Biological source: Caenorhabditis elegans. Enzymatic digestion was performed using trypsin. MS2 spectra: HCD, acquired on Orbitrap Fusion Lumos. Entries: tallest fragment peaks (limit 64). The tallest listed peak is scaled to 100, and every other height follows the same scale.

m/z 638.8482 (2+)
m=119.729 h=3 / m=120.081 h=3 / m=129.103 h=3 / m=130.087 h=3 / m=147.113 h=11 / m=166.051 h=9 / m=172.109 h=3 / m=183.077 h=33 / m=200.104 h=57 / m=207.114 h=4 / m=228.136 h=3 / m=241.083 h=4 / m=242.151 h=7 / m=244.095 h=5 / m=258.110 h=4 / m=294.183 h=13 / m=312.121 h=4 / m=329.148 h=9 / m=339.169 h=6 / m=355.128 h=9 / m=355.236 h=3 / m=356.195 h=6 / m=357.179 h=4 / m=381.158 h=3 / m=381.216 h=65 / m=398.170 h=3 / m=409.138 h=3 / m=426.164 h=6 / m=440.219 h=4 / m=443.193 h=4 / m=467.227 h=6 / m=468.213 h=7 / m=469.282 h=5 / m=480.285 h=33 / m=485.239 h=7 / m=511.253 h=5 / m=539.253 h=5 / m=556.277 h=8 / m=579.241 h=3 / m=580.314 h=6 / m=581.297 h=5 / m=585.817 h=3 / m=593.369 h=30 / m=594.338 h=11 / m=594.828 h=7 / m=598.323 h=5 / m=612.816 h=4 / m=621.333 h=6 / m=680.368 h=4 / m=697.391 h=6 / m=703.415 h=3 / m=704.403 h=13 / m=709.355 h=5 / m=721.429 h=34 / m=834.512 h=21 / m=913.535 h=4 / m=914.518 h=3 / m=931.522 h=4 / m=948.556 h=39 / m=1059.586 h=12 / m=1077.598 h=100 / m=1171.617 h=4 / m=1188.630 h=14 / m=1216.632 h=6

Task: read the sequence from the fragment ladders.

The precursor ion at m/z 638.8482 carries charge 2+, so its neutral mass is 1275.682 Da.

y ladder (C-terminus first), start = water + proton (19.018):
y1 147.113: +128.095 = K
y2 294.183: +147.070 = F
y3 381.216: +87.033 = S
y4 480.285: +99.069 = V
y5 593.369: +113.084 = L/I
y6 721.429: +128.060 = Q
y7 834.512: +113.083 = L/I
y8 948.556: +114.044 = N
y9 1077.598: +129.042 = E
Remainder from the last y ion to MH+: 199.09 = possibly A + Q

b series, read from the N-terminus, starting from a proton (1.007):
b2 200.104: +199.097 = possibly A + Q
b3 329.148: +129.044 = E
b4 443.193: +114.045 = N
b5 556.277: +113.084 = L/I

Partial sequence: [gap 199.097]ENLQLVSFK. Any L could be I.

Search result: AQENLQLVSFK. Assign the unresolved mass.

199.097: AQ, 199.096 by calculation
Peptide mass: 1275.682 Da (calculated).

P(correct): 99%
Annotated peaks:
120.081: imm F
129.103: y1-H2O
130.087: y1-NH3
147.113: y1
172.109: a2
183.077: b2-NH3
200.104: b2
228.136: int. NL
242.151: int. LQ
244.095: int. EN
258.110: int. QE
294.183: y2
312.121: b3-NH3
329.148: b3
339.169: int. ENL-H2O
355.236: int. LQL
356.195: int. NLQ
357.179: int. ENL
381.216: y3
426.164: b4-NH3
443.193: b4
469.282: int. NLQL
480.285: y4
485.239: int. QENL
539.253: b5-NH3
556.277: b5
593.369: y5
703.415: y6-H2O
704.403: y6-NH3
721.429: y6
834.512: y7
931.522: y8-NH3
948.556: y8
1059.586: y9-H2O
1077.598: y9
1188.630: y10-NH3